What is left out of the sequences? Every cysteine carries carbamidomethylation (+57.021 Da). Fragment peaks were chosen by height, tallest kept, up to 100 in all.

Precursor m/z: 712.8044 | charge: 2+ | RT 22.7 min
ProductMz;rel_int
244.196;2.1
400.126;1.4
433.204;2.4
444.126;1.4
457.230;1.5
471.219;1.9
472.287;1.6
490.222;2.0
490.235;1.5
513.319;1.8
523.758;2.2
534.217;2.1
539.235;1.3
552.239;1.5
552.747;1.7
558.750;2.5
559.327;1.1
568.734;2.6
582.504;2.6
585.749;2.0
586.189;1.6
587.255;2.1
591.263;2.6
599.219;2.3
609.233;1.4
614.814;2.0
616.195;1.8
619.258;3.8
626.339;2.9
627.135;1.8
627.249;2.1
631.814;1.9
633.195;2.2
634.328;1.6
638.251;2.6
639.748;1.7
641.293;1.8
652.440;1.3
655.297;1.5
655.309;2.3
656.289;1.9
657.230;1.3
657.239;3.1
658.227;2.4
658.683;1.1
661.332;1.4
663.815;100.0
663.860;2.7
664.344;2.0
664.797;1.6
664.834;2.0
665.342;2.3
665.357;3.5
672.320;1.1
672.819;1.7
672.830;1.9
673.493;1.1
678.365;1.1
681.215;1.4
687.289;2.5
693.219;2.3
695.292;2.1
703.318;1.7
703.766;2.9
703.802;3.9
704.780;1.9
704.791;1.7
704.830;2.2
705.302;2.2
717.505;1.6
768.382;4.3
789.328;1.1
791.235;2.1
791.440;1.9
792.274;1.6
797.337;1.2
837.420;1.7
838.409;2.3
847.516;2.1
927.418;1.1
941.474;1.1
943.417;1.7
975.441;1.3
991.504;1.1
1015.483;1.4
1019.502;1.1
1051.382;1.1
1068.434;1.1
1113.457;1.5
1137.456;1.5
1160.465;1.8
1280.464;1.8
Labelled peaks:
400.126,b3
433.204,y4
490.222,y5
639.748,b11(2+)
655.297,b5
657.230,y6
663.815,precursor-H3PO4(2+)
672.320,y7-H3PO4
703.802,precursor-H2O(2+)
768.382,b6
Proposed sequence: GY[Phospho]VVRIS[Phospho]GGNDK
ID confidence: 99%
Formula: C54H91N17O24P2; Precursor error: +3.1 ppm; Cleavages seen: 6 of 11; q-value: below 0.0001; Source protein: Small ribosomal subunit protein eS6 (RPS6, P62753); Species: Homo sapiens; Neutral mass: 1423.594 Da; Stretches of unproven order: G1-V3, V4-R5, G9-D11

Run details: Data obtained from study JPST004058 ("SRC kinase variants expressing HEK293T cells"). The sample comes from Homo sapiens. The proteins were cleaved with trypsin.